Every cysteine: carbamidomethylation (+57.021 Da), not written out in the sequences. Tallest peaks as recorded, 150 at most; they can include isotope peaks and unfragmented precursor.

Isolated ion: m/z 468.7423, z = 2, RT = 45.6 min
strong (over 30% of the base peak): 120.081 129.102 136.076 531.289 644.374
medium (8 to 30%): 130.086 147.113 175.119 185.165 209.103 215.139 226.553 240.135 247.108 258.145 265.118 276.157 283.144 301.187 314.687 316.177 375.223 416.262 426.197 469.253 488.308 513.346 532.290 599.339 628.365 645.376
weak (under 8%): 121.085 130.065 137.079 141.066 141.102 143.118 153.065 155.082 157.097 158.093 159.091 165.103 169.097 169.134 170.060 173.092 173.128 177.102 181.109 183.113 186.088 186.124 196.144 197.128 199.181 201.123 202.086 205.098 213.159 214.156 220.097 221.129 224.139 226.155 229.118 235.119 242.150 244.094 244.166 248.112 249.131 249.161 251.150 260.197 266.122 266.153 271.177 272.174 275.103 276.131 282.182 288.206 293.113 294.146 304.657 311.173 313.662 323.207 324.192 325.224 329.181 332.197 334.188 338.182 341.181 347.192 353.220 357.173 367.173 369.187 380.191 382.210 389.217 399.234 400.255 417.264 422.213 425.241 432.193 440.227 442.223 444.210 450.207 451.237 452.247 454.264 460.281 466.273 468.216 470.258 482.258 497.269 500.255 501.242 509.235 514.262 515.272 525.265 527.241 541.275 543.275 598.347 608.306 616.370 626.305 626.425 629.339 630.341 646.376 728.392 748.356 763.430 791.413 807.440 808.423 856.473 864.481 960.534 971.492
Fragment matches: 175.12 = y1; 288.21 = y2; 416.26 = y3; 531.29 = y4; 644.37 = y5; 807.44 = y6; 293.11 = b2; 158.09 = y1-NH3; 271.18 = y2-NH3; 399.23 = y3-NH3; 514.26 = y4-NH3; 275.10 = b2-H2O; 265.12 = a2; 470.26 = int(LDQL); 136.08 = Y immonium; 137.08 = Y immonium iso1; 266.12 = a2 iso1; 417.26 = y3 iso1; 532.29 = y4 iso1; 645.38 = y5 iso1; 646.38 = y5 iso2
Putative IDs:
- EYLDQLR - 0.50
- EYLDQIR - 0.50
These differ only by I and L, which have the same mass.
Neutral mass: 935.470 Da

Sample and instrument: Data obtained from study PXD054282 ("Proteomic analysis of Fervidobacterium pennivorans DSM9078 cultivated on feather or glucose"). Species of origin: Fervidobacterium pennivorans DSM 9078. The sample: strain: DSM 9078; genome: CP003260. Digest: trypsin. The instrument used was Orbitrap Exploris 480.